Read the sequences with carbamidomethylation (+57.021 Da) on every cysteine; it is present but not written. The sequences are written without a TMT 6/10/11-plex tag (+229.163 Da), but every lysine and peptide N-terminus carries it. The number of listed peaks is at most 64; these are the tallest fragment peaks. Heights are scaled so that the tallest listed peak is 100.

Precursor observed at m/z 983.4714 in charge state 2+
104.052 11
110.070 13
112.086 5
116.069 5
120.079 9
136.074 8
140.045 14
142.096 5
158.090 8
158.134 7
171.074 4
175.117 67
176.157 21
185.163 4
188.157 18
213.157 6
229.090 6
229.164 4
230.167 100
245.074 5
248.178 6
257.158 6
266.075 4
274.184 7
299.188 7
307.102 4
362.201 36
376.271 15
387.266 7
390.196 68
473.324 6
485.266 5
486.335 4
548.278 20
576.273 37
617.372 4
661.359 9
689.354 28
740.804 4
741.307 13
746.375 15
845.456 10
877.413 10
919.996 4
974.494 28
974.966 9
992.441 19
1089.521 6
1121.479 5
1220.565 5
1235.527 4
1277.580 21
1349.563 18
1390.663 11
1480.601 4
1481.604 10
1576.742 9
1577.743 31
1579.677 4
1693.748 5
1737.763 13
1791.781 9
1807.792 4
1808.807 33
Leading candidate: CWLGMDENNMVIVR
Match confidence: 0.99
Alternatives: none
Elemental formula: C81[13C]4H137N22[15N]O24S3 | Precursor mass error: -9.7 ppm | Explained intensity: 68% | Bonds covered: 13 of 13 | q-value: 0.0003 | Protein: PLAT domain-containing protein (NEMVEDRAFT_v1g60205, A7RES4) | Residues: 523-536
Explained peaks:
| m/z | ion |
|---|---|
| 230.167 | intact tag |
| 390.196 | b1 |
| 175.117 | y1 |
| 576.273 | b2 |
| 362.201 | a1 |
| 689.354 | b3 |
| 974.494 | y8 |
| 1277.580 | y11 |
| 548.278 | a2 |
| 992.441 | b6 |
| 1349.563 | b9 |
| 746.375 | b4 |
| 104.052 | imm(M) |
| 1390.663 | y12 |
| 845.456 | y7 |
| 877.413 | b5 |
| 1576.742 | y13 |
| 661.359 | a3 |
| 158.090 | y1-NH3 |
| 274.184 | y2 |
| 387.266 | y3 |
| 213.157 | internal VI |
| 1089.521 | y9 |
| 257.158 | y2-NH3 |
| 229.090 | internal NN |
| 1121.479 | b7 |
| 245.074 | internal DE |
| 1220.565 | y10 |
| 112.086 | imm(R-NH3) |
| 486.335 | y4 |
| 1235.527 | b8 |
| 1579.677 | b11 |
| 185.163 | internal VI-CO |
| 617.372 | y5 |
| 1480.601 | b10 |

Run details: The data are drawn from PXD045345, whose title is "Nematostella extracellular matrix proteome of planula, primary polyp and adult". Species: Nematostella vectensis. The sample: material: decellularized mesoglea (extracellular matrix). Proteins were proteolysed with trypsin. Which instrument? Q Exactive.